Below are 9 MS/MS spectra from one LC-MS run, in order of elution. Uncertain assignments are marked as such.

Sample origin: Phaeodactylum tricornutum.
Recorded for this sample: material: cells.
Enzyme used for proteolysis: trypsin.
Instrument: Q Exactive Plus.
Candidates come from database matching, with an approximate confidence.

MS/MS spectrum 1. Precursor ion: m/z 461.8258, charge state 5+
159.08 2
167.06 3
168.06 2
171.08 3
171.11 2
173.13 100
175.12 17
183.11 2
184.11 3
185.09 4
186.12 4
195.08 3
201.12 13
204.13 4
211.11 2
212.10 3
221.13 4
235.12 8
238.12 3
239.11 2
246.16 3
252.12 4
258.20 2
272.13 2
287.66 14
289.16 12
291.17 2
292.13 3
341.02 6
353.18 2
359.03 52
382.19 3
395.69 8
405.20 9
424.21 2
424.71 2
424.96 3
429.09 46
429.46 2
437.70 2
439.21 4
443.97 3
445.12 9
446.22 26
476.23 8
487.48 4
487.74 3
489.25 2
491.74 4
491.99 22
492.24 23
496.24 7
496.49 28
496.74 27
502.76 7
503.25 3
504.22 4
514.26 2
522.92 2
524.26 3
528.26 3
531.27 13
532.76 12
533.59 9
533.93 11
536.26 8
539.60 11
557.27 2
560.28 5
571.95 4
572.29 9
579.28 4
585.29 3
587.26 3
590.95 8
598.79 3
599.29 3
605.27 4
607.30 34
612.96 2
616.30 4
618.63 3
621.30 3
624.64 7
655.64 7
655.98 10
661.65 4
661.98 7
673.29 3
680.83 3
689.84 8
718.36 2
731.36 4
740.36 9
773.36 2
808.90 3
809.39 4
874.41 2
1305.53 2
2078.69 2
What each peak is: 175.12 -> y1 +R; 289.16 -> y2 +N; 287.66 -> y4++ +RE; 395.69 -> y6++ +TD; 446.22 -> y7++ +T; 502.76 -> y8++ +L; 531.27 -> y9++ +G; 476.23 -> y12+++ +FSM; 201.12 -> b2 +TV; 557.27 -> b10++; 808.90 -> b15++; 272.13 -> y2-NH3; 874.41 -> y7-NH3; 437.70 -> y7-NH3++; 183.11 -> b2-H2O; 173.13 -> a2; 809.39 -> b15++ isotope
Interpretation: TVQTGPH[Carbamidomethyl]TFSMGLTTDRENR
Chance of being right: 0.45
Competing matches: [Carbamidomethyl]-TVQTGPHTFSMGLTTDRENR [0.10]; TVQTGPHTFSM[Carbamidomethyl]GLTTDRENR [0.05]

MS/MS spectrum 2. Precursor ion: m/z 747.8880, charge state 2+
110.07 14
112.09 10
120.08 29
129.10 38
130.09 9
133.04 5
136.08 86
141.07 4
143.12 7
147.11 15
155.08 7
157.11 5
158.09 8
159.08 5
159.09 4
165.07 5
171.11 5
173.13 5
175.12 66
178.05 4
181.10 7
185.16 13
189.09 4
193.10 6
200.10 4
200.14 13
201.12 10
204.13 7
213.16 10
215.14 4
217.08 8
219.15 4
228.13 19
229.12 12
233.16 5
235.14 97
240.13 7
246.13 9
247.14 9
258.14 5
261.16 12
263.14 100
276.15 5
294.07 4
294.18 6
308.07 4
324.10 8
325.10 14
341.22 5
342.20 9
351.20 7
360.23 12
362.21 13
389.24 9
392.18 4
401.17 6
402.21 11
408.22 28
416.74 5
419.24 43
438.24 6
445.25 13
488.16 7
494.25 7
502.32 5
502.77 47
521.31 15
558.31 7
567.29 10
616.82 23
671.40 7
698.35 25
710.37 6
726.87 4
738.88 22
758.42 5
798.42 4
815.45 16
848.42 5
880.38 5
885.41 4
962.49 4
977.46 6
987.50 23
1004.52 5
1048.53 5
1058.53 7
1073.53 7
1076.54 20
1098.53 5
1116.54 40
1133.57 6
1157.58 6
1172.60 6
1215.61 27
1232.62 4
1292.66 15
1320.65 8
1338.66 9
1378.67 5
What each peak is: 175.12 -> y1 +R; 419.24 -> y3 +PF; 416.74 -> y7++; 1004.52 -> y8 +D[Carbamidomethyl]; 502.77 -> y8++; 1133.57 -> y9 +E; 567.29 -> y9++; 616.82 -> y10++ +V; 698.35 -> y11++ +Y; 263.14 -> b2 +VY; 362.21 -> b3 +V; 1076.54 -> b9; 1320.65 -> b11 +PF; 157.11 -> y1-H2O; 158.09 -> y1-NH3; 402.21 -> y3-NH3; 558.31 -> y4-NH3; 671.40 -> y5-NH3; 758.42 -> y6-NH3; 815.45 -> y7-NH3; 987.50 -> y8-NH3; 494.25 -> y8-NH3++; 1116.54 -> y9-NH3; 1215.61 -> y10-NH3; 1378.67 -> y11-NH3; 235.14 -> a2; 1048.53 -> a9; 1292.66 -> a11; 738.88 -> parent-H2O++; 173.13 -> int(SL-CO); 201.12 -> int(SL); 229.12 -> int(VE); 240.13 -> int(GSL-H2O); 258.14 -> int(GSL); 392.18 -> int(YVE); 401.17 -> int(VED[Carbamidomethyl]); 112.09 -> immonium R-NH3; 120.08 -> immonium F; 136.08 -> immonium Y
Interpretation: VYVED[Carbamidomethyl]GSLRPFR
Chance of being right: 0.75

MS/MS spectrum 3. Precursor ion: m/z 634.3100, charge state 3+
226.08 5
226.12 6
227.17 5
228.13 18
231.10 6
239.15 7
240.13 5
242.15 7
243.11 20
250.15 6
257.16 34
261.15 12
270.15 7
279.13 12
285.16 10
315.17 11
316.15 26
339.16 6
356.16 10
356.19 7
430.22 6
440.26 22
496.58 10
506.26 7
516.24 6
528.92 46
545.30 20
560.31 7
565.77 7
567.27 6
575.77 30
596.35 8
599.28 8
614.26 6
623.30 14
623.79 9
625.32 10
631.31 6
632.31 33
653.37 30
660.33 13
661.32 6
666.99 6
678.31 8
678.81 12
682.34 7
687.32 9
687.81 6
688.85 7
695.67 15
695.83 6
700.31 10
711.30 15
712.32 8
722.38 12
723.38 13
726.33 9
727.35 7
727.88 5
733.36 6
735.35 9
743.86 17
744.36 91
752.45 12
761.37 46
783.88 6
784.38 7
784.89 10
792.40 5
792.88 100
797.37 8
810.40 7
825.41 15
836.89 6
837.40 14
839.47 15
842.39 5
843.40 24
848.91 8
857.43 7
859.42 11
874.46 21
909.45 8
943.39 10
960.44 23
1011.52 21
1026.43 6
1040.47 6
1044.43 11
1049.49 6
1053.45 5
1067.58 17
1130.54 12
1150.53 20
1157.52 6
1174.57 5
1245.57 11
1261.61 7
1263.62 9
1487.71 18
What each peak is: 545.30 -> y4; 660.33 -> y5 +D; 761.37 -> y6 +T; 874.46 -> y7 +I; 1011.52 -> y8 +H; 506.26 -> y8++; 1174.57 -> y9 +Y; 1261.61 -> y10 +S; 631.31 -> y10++; 695.83 -> y11++ +E; 1487.71 -> y12 +P; 744.36 -> y12++; 792.88 -> y13++ +P; 528.92 -> y13+++; 843.40 -> y14++ +T; 316.15 -> b3 +DVT; 726.33 -> b7; 678.31 -> b12++; 857.43 -> y7-NH3; 687.32 -> y11-NH3++; 735.35 -> y12-H2O++; 783.88 -> y13-H2O++; 784.38 -> y13-NH3++
Interpretation: DVTPPESYHITDEQIR isolated at M+1
Chance of being right: 0.99

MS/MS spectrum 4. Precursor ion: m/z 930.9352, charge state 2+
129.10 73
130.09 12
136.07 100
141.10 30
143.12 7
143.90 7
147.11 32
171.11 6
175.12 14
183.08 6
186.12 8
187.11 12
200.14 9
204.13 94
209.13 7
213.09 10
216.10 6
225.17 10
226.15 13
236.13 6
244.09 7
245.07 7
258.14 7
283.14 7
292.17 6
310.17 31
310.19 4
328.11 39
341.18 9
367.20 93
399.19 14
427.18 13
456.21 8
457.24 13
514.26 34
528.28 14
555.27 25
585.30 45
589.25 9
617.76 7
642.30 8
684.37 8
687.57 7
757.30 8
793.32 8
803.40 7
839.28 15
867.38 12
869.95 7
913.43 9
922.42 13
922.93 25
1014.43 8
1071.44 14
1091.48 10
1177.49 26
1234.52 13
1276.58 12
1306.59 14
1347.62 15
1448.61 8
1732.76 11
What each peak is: -
Interpretation: unknown

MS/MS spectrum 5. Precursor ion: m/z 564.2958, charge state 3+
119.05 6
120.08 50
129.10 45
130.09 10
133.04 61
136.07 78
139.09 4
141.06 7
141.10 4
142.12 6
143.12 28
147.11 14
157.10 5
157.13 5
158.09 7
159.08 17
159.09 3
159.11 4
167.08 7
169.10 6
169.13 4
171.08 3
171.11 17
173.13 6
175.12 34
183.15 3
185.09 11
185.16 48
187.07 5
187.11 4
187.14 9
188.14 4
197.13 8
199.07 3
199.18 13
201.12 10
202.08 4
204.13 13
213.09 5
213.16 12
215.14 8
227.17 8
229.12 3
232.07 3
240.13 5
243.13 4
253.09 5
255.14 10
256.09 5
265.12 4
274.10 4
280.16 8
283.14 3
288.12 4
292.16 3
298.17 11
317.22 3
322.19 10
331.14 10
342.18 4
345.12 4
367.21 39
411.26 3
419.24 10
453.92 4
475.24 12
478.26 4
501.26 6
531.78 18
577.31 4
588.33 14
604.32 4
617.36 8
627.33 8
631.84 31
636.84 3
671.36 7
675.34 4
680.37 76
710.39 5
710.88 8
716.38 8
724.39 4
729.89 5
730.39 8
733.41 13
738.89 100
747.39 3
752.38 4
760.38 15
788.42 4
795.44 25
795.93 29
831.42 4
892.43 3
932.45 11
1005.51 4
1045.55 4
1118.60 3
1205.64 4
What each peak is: 175.12 -> y1 +R; 322.19 -> y2 +F; 419.24 -> y3 +P; 733.41 -> y6 +GTR; 367.21 -> y6++; 475.24 -> y8++ +TD; 531.78 -> y9++ +I; 588.33 -> y10++ +L; 631.84 -> y11++ +S; 680.37 -> y12++ +P; 453.92 -> y12+++; 760.38 -> y13++ +C[Carbamidomethyl]; 171.11 -> b2 +VA; 331.14 -> b3 +C[Carbamidomethyl]; 158.09 -> y1-NH3; 716.38 -> y6-NH3; 932.45 -> y8-NH3; 671.36 -> y12-H2O++; 143.12 -> a2; 256.09 -> int(TDG-H2O); 274.10 -> int(TDG); 280.16 -> int(PSL-H2O); 298.17 -> int(PSL); 345.12 -> int(C[Carbamidomethyl]PS); 411.26 -> int(PSLI); 627.33 -> int(PSLITD); 120.08 -> immonium F; 133.04 -> immonium C(cam)
Interpretation: VAC[Carbamidomethyl]PSLITDGTRPFR isolated at M+1
Chance of being right: 0.99

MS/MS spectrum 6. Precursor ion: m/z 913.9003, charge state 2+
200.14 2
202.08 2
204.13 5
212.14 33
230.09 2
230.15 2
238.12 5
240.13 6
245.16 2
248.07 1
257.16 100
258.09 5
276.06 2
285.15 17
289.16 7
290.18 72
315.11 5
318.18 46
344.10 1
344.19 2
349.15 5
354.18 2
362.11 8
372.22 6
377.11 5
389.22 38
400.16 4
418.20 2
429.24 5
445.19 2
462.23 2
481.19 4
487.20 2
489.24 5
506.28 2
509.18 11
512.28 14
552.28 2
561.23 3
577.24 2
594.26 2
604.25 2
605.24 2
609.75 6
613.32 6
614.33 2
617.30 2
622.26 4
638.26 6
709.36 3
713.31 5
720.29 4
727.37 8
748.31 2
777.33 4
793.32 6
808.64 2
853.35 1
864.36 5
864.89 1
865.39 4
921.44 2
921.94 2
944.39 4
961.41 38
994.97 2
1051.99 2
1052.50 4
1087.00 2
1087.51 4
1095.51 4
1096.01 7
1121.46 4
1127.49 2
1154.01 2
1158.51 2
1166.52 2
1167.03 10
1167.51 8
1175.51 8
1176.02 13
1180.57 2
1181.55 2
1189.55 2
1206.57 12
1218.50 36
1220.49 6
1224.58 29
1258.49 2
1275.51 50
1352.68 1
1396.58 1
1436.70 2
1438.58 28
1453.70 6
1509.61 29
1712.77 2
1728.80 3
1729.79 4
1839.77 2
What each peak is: 289.16 -> y2 +NR; 418.20 -> y3 +E; 489.24 -> y4 +A; 617.30 -> y5 +Q; 777.33 -> y6 +C[Carbamidomethyl]; 864.36 -> y7 +S; 961.41 -> y8 +P; 561.23 -> y9++ +C[Carbamidomethyl]; 1218.50 -> y10 +P; 609.75 -> y10++; 1275.51 -> y11 +G; 638.26 -> y11++; 1438.58 -> y12 +Y; 1509.61 -> y13 +A; 318.18 -> b2 +[Carbamidomethyl]-FL; 389.22 -> b3 +A; 552.28 -> b4 +Y; 944.39 -> y8-NH3; 1258.49 -> y11-NH3; 290.18 -> a2; 230.09 -> int(PC[Carbamidomethyl]-CO); 248.07 -> int(SC[Carbamidomethyl]); 258.09 -> int(PC[Carbamidomethyl]); 315.11 -> int(GPC[Carbamidomethyl])
Interpretation: [Carbamidomethyl]-FLAYGPC[Carbamidomethyl]PSC[Carbamidomethyl]QAENR
Chance of being right: 0.70

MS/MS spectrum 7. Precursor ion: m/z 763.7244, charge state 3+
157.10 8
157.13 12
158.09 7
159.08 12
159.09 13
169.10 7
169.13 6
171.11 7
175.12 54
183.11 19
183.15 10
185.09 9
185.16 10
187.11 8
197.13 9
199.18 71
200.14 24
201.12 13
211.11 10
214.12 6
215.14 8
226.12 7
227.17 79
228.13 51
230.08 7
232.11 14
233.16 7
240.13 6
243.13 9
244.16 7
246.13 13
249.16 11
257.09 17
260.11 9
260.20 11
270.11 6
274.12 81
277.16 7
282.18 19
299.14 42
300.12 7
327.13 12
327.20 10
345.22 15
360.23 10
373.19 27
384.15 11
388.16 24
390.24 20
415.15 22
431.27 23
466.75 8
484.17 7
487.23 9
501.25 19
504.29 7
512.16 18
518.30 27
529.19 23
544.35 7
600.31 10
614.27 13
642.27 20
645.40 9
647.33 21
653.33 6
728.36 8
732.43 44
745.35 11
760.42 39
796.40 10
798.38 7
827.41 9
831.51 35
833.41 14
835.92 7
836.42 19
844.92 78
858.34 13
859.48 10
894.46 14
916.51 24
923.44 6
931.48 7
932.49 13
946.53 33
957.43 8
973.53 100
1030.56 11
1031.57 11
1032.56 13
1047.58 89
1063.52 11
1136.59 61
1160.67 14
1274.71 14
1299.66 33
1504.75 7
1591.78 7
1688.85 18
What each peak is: 175.12 -> y1 +R; 360.23 -> y3 +GK; 431.27 -> y4 +A; 544.35 -> y5 +L; 645.40 -> y6 +T; 732.43 -> y7 +S; 831.51 -> y8 +V; 946.53 -> y9 +D; 1047.58 -> y10 +T; 1160.67 -> y11 +I; 1274.71 -> y12 +N; 1504.75 -> y14 +DD; 1591.78 -> y15 +S; 796.40 -> y15++; 1688.85 -> y16 +P; 844.92 -> y16++; 894.46 -> y17++ +V; 274.12 -> b2 +LC[Carbamidomethyl]; 373.19 -> b3 +V; 501.25 -> b4 +Q; 600.31 -> b5 +V; 158.09 -> y1-NH3; 1030.56 -> y10-NH3; 835.92 -> y16-H2O++; 836.42 -> y16-NH3++; 246.13 -> a2; 300.12 -> int(PSD); 327.20 -> int(VQV); 388.16 -> int(C[Carbamidomethyl]VQ); 415.15 -> int(PSDD); 487.23 -> int(C[Carbamidomethyl]VQV); 529.19 -> int(PSDDN); 642.27 -> int(PSDDNI); 1031.57 -> y10-NH3 isotope; 1032.56 -> y10-NH3 2nd isotope
Interpretation: LC[Carbamidomethyl]VQVPSDDNITDVSTLAGKR isolated at M+1
Chance of being right: 0.99

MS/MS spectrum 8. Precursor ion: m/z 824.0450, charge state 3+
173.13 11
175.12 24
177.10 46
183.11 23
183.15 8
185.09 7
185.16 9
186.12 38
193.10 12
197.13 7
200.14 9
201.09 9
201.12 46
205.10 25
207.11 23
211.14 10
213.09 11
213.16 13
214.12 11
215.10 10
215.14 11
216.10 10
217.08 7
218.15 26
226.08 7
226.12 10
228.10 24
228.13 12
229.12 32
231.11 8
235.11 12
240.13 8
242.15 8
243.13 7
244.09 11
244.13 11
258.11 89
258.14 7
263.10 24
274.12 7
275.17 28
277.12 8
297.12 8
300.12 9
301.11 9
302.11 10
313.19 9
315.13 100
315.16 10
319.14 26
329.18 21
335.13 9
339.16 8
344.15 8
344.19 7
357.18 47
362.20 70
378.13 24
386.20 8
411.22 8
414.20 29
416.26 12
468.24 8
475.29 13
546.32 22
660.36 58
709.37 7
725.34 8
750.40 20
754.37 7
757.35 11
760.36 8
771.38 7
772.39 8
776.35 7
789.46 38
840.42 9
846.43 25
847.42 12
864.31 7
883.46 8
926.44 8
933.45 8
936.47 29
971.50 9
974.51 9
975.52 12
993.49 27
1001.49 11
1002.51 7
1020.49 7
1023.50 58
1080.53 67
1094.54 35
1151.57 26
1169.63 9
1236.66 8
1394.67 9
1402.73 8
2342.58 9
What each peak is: 218.15 -> y2 +AK; 275.17 -> y3 +G; 362.20 -> y4 +S; 475.29 -> y5 +L; 546.32 -> y6 +A; 660.36 -> y7 +N; 846.43 -> y8 +E[Carbamidomethyl]; 993.49 -> y9 +F; 1080.53 -> y10 +S; 1151.57 -> y11 +A; 258.11 -> b3 +GAE; 357.18 -> b4 +V; 200.14 -> y2-H2O; 201.12 -> y2-NH3; 258.14 -> y3-NH3; 344.19 -> y4-H2O; 339.16 -> b4-H2O; 329.18 -> a4; 216.10 -> int(SGA); 297.12 -> int(NEA-H2O); 301.11 -> int(GNE); 315.13 -> int(NEA); 378.13 -> int(DFD); 386.20 -> int(NALS)
Interpretation: GAEVVDFDWGNEASFE[Carbamidomethyl]NALSGAK
Chance of being right: 0.40
Competing matches: [Carbamidomethyl]-GAEVVDFDWGNEASFENALSGAK [0.15]; GAEVVD[Carbamidomethyl]FDWGNEASFENALSGAK [0.10]

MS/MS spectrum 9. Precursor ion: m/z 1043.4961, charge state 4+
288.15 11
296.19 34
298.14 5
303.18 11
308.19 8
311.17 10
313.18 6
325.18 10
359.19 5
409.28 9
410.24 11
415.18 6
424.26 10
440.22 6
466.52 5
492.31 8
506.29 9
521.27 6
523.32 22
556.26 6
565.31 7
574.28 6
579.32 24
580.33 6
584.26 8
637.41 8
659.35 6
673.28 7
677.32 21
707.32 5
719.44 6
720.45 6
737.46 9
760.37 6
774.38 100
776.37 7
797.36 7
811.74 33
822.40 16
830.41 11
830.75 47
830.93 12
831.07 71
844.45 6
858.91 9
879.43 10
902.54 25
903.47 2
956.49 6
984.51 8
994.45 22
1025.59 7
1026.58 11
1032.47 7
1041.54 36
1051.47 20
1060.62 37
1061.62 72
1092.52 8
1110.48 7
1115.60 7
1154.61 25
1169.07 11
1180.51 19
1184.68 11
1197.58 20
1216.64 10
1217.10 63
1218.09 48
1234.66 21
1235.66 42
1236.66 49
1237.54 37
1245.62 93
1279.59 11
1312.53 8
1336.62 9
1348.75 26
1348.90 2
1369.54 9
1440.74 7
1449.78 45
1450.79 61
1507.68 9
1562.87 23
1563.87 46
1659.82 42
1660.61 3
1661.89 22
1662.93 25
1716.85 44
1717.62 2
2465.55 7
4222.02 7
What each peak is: 565.31 -> y4; 822.40 -> y6 +QE; 994.45 -> y7 +D[Carbamidomethyl]; 1051.47 -> y8 +G; 1237.54 -> y10 +AD; 1336.62 -> y11 +V; 1716.85 -> y15; 858.91 -> y15++; 1245.62 -> y22++; 830.75 -> y22+++; 288.15 -> b3 +TSV; 359.19 -> b4 +A; 574.28 -> b6 +TN; 1312.53 -> b12; 677.32 -> y5-NH3; 556.26 -> b6-H2O; 308.19 -> int(PPL); 415.18 -> int(DELG); 659.35 -> int(PPLGFF)
Interpretation: TSVATNM[Oxidation]AFEDELGAQPPLGFFDPLGLVADGD[Carbamidomethyl]QEKFDR
Chance of being right: 0.25
Competing matches: TSVATNM[Oxidation]AFEDELGAQPPLGFFDPLGLVADGDQE[Carbamidomethyl]KFDR [0.10]